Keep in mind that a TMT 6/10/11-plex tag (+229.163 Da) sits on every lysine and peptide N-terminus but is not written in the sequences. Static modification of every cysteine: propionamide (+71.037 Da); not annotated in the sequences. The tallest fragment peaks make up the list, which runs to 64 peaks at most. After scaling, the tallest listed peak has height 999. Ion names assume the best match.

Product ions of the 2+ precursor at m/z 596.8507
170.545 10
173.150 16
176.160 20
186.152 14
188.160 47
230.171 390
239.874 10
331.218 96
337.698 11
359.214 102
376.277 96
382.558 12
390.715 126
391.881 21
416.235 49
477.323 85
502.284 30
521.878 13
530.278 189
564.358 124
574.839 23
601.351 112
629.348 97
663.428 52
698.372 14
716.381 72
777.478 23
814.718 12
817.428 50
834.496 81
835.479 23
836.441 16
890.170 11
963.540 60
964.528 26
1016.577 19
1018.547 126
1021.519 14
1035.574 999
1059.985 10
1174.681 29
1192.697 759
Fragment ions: 230.171: whole tag, 331.218: a1, 359.214: b1, 376.277: y1, 416.235: b2, 477.323: y2, 502.284: a3, 530.278: b3, 564.358: y3, 601.351: a4, 629.348: b4, 663.428: y4, 698.372: b5-H2O, 716.381: b5, 817.428: b6, 834.496: y6, 1192.697: parent
Leading candidate: EGNVSTK
Certainty: almost certain, 99%
Formula: C45[13C]8H91N11[15N]2O17
Mass error: +0.3 ppm
Matched intensity: 59%
Bond coverage: 6 of 6
From protein: Raftlin (Rftn1, Q6A0D4)
Organism: Mus musculus
Observed mass: 1191.687 Da
Stretches of unproven order: none

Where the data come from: The sample is from Mus musculus. Conditions of this sample: material: brain myelin; mixed conditions: wild type and FA2H knockout at 6, 13 and 17 months. Protease used: trypsin. Data were collected on LTQ Orbitrap Velos. Note that fragments of known charge are reported as if singly charged.